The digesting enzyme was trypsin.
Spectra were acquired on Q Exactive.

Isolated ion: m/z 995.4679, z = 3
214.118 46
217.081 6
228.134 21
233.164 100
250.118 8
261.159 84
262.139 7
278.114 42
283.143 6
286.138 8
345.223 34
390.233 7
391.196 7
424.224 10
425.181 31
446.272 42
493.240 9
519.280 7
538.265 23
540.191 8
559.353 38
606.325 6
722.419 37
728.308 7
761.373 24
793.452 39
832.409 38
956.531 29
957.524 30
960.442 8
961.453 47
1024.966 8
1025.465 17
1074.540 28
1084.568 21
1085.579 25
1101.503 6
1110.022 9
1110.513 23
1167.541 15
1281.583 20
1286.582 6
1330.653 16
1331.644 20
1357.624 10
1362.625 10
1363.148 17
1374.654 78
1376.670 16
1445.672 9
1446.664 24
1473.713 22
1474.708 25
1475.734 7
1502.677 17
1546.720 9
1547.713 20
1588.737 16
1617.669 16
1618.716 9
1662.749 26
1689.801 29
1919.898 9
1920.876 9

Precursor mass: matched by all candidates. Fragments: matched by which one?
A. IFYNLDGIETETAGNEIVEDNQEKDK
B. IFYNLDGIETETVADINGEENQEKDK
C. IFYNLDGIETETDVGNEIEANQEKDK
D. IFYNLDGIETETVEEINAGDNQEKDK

IFYNLDGIETETDVGNEIEANQEKDK, listed as C.

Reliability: 99%
Fragment matches:
233.164  a2
261.159  b2
1374.654  y12
961.453  y8
278.114  int. YN
832.409  y7
425.181  int. FYN
1689.801  y15
1074.540  y9
1474.708  y13 13C
761.373  y6
538.265  b4
1473.713  y13
228.134  int. NL
1025.465  y18++ 13C
1588.737  y14
1167.541  y21++
1357.624  y12-NH3
424.224  b3
1362.625  y24++
1110.022  y20++
1919.898  y17
960.442  y17++
286.138  int. LDG
250.118  int. YN-CO
1024.966  y18++
390.233  y3
391.196  int. YNL
262.139  y2
519.280  y4
217.081  int. TD
1101.503  y20-NH3++